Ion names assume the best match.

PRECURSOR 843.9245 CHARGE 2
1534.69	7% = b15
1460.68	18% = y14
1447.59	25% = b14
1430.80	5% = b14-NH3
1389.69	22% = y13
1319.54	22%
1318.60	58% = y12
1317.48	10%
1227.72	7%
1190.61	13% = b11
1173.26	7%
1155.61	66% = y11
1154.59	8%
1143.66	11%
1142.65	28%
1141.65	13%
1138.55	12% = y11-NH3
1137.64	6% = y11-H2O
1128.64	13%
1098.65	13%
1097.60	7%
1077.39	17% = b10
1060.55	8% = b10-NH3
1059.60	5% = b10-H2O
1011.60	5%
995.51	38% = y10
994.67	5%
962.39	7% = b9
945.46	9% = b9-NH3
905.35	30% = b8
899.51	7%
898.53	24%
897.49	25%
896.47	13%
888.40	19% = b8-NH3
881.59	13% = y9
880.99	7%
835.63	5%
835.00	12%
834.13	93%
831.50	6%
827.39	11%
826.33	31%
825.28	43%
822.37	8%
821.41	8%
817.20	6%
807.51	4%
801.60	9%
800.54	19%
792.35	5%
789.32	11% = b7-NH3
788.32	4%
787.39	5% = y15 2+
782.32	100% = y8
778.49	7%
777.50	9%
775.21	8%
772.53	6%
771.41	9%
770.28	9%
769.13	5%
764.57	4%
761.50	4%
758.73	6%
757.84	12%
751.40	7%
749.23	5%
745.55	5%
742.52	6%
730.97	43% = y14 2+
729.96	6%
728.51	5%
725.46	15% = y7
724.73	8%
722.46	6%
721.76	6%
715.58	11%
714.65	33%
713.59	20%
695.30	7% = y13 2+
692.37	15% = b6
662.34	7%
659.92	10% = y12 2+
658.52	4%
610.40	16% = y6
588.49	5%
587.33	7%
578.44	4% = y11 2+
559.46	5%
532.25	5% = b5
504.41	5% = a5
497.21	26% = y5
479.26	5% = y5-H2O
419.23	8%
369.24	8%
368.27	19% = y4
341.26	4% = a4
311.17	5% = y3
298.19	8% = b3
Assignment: LIAAYC(cam)NVGDIEGASK(+6)
Probability: 99%
Modified residues: carbamidomethylation on C6 and a heavy SILAC label on K16 | Elemental formula: C66[13C]6H117N19O25S | Matched intensity: 48% | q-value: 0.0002 | Protein: Leucine-rich PPR motif-containing protein, mitochondrial (Lrpprc, Q6PB66) | Protein positions: 202-217 | Taxon: Mus musculus | Neutral mass: 1685.834 Da | Order taken from the database: none

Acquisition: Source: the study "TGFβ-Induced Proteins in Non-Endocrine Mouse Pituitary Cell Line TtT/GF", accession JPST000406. The sample material stems from Mus musculus. Sample details: strain: TtT/GF; material: cultured cells; silac mix: vehicle (light) and TGFβ (heavy); fraction: fraction 4. Proteins were subjected to digestion with trypsin. Spectrometer: LTQ Orbitrap. Fragments were measured at unit resolution, so match them within 0.5 m/z.